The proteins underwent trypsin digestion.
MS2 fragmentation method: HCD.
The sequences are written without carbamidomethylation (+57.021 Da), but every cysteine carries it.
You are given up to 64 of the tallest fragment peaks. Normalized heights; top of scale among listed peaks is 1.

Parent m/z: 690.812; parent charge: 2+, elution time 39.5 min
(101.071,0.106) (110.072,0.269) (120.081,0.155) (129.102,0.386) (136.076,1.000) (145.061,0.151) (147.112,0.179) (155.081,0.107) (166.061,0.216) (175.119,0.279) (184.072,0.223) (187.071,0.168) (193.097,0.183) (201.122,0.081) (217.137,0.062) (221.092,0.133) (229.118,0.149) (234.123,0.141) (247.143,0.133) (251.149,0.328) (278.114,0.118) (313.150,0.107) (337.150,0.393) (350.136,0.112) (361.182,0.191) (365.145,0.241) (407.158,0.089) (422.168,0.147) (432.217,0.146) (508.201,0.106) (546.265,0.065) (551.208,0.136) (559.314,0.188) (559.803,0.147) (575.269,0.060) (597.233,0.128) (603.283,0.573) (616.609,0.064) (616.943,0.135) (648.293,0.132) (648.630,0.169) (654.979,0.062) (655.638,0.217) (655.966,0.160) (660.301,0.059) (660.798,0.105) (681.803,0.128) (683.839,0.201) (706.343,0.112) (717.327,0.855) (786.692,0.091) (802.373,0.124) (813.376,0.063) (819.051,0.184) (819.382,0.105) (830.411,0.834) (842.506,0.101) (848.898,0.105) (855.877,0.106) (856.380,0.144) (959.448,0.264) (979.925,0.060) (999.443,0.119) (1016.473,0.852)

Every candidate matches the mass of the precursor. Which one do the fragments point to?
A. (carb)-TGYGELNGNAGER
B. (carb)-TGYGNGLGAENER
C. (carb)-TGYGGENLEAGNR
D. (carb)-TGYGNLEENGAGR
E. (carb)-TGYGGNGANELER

A fits best. Matched b and y fragment ions: 13 for A, 6 for B, 7 for C, 7 for D and 6 for E.

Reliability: 0.99
Matched peaks: imm(Y) = 136.076, b1 = 145.061, y1 = 175.119, b2-H2O = 184.072, int GE = 187.071, int GY-CO = 193.097, int GY = 221.092, int GYG = 278.114, a3 = 337.150, int YGE = 350.136, y3 = 361.182, b3 = 365.145, int GYGE = 407.158, b4 = 422.168, y4 = 432.217, y5 = 546.265, b5 = 551.208, y6 = 603.283, parent-H2O^2+ = 681.803, y7 = 717.327, y8-NH3 = 813.376, y8 = 830.411, y9 = 959.448, y10-NH3 = 999.443, y10 = 1016.473